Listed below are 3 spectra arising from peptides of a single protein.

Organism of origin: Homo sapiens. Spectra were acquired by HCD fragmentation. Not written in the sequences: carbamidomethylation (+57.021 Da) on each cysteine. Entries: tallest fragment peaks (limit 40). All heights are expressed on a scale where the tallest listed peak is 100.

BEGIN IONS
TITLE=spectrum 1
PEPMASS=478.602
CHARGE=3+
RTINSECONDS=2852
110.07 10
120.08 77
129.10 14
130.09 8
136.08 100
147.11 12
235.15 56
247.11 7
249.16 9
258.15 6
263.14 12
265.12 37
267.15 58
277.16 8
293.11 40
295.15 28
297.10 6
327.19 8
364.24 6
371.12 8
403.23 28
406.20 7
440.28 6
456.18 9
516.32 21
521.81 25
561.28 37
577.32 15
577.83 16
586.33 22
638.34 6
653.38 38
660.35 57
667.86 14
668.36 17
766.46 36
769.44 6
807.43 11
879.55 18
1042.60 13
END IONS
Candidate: VYEYLLHIGAQK (almost certain)
Interpreted peaks:
mz,ion
147.11,y1
403.23,y4
516.32,y5
653.38,y6
327.19,y6 2+
766.46,y7
879.55,y8
440.28,y8 2+
1042.60,y9
521.81,y9 2+
586.33,y10 2+
667.86,y11 2+
263.14,b2
129.10,y1-H2O
130.09,y1-NH3
258.15,y2-NH3
577.32,y10-H2O 2+
235.15,a2
249.16,int. YL-CO
265.12,int. YE-CO
277.16,int. YL
293.11,int. YE
364.24,int. LLH
406.20,int. EYL
456.18,int. YEY
110.07,immonium H
136.08,immonium Y
577.83,y10-H2O 2+ 13C
668.36,y11 2+ 13C

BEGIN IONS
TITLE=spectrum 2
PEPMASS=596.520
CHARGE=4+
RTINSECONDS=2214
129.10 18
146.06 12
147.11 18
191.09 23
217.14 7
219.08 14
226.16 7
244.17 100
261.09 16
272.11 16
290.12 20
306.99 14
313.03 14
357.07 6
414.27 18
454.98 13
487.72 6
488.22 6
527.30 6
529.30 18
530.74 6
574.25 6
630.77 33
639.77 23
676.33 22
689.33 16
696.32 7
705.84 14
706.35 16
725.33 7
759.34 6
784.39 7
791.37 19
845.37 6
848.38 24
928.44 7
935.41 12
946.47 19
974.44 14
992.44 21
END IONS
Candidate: MSAMEPHHVNGSLGSGDM(ox)DGLPK (almost certain)
Interpreted peaks:
mz,ion
147.11,y1
244.17,y2
414.27,y4
529.30,y5
676.33,y6
791.37,y7
848.38,y8
992.44,y10
219.08,b2
290.12,b3
639.77,b12 2+
696.32,b13 2+
129.10,y1-H2O
226.16,y2-H2O
784.39,y8-CH4SO
928.44,y10-CH4SO
974.44,y10-H2O
487.72,y10-H2O 2+
272.11,b3-H2O
630.77,b12-H2O 2+
759.34,b15-H2O 2+
845.37,b17-H2O 2+
191.09,a2
261.09,int. ME
488.22,y10-H2O 2+ 13C

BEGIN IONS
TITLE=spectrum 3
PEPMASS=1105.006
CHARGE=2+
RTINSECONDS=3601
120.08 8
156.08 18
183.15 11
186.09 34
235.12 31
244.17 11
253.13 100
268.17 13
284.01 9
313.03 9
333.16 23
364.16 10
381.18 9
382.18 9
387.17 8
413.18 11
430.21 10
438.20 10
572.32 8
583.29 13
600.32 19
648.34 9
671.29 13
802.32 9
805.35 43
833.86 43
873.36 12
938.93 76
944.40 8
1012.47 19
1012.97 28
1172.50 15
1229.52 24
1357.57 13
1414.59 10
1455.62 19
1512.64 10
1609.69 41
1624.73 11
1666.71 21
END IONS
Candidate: ANFPLGPGPEGPMAAMSAMEPH (almost certain)
Interpreted peaks:
mz,ion
156.08,y1
253.13,y2
382.18,y3
671.29,y6
802.32,y7
873.36,y8
944.40,y9
1172.50,y11
1229.52,y12
1455.62,y14
1512.64,y15
1609.69,y16
805.35,y16 2+
1666.71,y17
833.86,y17 2+
938.93,y19 2+
1012.47,y20 2+
186.09,b2
333.16,b3
430.21,b4
600.32,b6
235.12,y2-H2O
364.16,y3-H2O
413.18,b4-NH3
583.29,b6-NH3
572.32,a6
268.17,int. PLG
381.18,int. PGPE
438.20,int. PGPEG
120.08,immonium F
1012.97,y20 2+ 13C

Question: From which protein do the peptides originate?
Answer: Single-stranded DNA-binding protein 4 (SSBP4, Q9BWG4).

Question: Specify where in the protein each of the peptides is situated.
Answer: VYEYLLHIGAQK (25-36), ANFPLGPGPEGPMAAMSAMEPH (303-324), MSAMEPHHVNGSLGSGDMDGLPK (318-340).

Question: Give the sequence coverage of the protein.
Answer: Sequence coverage is 13% (50 of 385 residues).